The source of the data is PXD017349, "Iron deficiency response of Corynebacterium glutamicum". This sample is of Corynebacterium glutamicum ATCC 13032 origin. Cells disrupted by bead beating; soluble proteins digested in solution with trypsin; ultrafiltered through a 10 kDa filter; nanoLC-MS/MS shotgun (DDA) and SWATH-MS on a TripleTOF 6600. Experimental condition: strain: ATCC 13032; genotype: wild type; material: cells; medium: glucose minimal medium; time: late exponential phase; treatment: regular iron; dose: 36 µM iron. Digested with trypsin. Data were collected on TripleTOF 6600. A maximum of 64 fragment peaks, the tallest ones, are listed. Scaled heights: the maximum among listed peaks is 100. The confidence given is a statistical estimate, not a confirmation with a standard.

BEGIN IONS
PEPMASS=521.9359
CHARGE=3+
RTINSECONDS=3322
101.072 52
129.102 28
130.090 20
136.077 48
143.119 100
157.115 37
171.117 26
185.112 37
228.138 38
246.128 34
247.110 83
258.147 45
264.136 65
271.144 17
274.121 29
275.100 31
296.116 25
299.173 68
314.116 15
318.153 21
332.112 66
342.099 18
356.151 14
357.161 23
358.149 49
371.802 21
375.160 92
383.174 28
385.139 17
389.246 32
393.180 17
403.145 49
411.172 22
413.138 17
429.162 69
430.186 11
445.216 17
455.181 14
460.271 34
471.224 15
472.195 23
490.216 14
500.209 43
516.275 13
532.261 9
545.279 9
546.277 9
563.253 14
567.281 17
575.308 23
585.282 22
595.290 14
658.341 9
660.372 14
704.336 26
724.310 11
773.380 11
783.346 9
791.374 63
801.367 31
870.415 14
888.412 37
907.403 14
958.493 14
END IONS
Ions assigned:
389.246  y3
460.271  y4
575.308  y5
704.336  y6
791.374  y7
299.173  b3
129.102  y1-H2O
258.147  y2-H2O
773.380  y7-H2O
870.415  y8-H2O
445.216  b4-NH3
545.279  b5-H2O
143.119  a2
393.180  int(QYT)
403.145  int(SEDA)
429.162  int(PSED)
101.072  immonium Q
136.077  immonium Y
Best candidate: AVQYTLPSEDALEK, probable, 90%
Precursor error: +2.0 ppm
Intensity explained: 37%
Bonds covered: 6 of 13
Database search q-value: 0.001